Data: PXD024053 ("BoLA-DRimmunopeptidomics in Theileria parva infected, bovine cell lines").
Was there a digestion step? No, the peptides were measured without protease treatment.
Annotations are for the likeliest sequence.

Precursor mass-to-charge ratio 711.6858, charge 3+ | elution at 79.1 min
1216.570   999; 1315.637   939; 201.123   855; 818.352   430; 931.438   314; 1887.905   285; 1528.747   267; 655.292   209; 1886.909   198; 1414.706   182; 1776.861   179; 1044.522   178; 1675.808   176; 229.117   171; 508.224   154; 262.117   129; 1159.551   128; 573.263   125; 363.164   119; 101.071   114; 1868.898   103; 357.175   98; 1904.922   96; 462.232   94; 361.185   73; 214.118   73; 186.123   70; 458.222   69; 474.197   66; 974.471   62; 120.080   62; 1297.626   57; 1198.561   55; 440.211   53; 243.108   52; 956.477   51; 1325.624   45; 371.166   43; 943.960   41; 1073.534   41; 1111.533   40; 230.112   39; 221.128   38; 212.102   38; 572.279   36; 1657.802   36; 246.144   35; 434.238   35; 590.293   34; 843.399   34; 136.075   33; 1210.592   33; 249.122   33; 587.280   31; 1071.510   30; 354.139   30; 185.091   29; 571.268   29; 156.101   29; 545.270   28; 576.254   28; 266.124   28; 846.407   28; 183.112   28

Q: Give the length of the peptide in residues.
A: The peptide is 18 residues long.

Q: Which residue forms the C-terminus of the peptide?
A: S, that is, serine.

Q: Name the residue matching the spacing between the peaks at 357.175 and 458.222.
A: For a gap of 101.047, the match is threonine (T), with residue mass 101.048.

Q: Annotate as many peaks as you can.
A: y(2) +HS 243.108 | y(3) +Q 371.166 | y(4) +H 508.224 | y(5) +F 655.292 | y(6) +Y 818.352 | y(7) +L 931.438 | y(8) +L 1044.522 | y(9) +D 1159.551 | y(10) +G 1216.570 | y(11) +V 1315.637 | y(12) +V 1414.706 | y(13) +N 1528.747 | y(14) +F 1675.808 | y(15) +T 1776.861 | y(16) +Q 1904.922 | b(2) +DI 229.117 | b(3) +Q 357.175 | b(4) +T 458.222 | y(3)-NH3 354.139 | y(9)-H2O²⁺ 571.268 | y(10)-H2O 1198.561 | y(11)-H2O 1297.626 | y(14)-H2O 1657.802 | y(16)-H2O 1886.909 | y(16)-NH3 1887.905 | y(16)-H2O²⁺ 943.960 | b(4)-H2O 440.211 | b(5)-H2O 587.280 | b(9)-H2O 956.477 | b(10)-H2O 1071.510 | a(2) 201.123 | internal NV-CO 186.123 | internal QT-H2O 212.102 | internal NV 214.118 | internal TF-CO 221.128 | internal QT 230.112 | internal TF 249.122 | internal FN 262.117 | internal HQ 266.124 | internal FNV 361.185 | internal TFN 363.164 | internal TFNV 462.232 | internal YFHQ 576.254 | imm(Q) 101.071 | imm(F) 120.080 | imm(Y) 136.075

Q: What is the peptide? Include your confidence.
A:
1) DIQTFNVVGDLLYFHQHS [99%]

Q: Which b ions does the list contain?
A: b2, b3 and b4.

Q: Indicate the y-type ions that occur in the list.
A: y2, y3, y4, y5, y6, y7, y8, y9, y10, y11, y12, y13, y14, y15 and y16.